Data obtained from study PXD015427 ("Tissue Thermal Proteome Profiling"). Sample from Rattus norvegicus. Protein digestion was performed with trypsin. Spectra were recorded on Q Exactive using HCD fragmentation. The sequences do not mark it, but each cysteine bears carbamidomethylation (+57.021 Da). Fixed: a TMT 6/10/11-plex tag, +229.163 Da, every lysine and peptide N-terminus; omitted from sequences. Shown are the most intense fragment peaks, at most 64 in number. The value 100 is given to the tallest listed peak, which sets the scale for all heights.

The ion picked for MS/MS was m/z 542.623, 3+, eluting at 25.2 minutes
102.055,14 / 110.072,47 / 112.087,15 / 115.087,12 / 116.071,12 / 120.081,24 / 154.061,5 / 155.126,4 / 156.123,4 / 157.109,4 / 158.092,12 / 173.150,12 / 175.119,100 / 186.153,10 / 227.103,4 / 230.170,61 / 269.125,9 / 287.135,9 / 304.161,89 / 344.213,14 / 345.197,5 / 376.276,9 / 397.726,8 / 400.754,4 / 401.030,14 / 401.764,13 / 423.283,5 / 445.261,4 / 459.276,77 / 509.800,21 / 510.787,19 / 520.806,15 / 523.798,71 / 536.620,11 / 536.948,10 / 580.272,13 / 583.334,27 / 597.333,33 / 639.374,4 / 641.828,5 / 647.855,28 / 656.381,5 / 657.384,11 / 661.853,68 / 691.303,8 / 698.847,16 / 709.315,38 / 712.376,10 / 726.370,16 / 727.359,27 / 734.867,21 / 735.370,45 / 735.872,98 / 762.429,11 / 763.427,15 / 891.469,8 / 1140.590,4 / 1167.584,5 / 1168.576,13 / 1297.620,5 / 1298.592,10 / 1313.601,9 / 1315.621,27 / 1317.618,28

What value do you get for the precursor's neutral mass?
1624.847 Da, which is the difference m/z − 1.00728 multiplied by 3.

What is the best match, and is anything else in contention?
1. NTKDEFEER | very high, 99%

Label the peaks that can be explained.
102.055: E immonium
112.087: R-NH3 immonium
120.081: F immonium
157.109: y1-H2O
158.092: y1-NH3
175.119: y1
230.170: intact tag
287.135: y2-NH3
304.161: y2
344.213: b1
401.764: b3++
445.261: b2
459.276: b4++
523.798: b5++
536.620: precursor-H2O+++
536.948: precursor-NH3+++
580.272: y4
597.333: b6++
641.828: y8++
661.853: b7++
691.303: y5-H2O
709.315: y5
726.370: b8++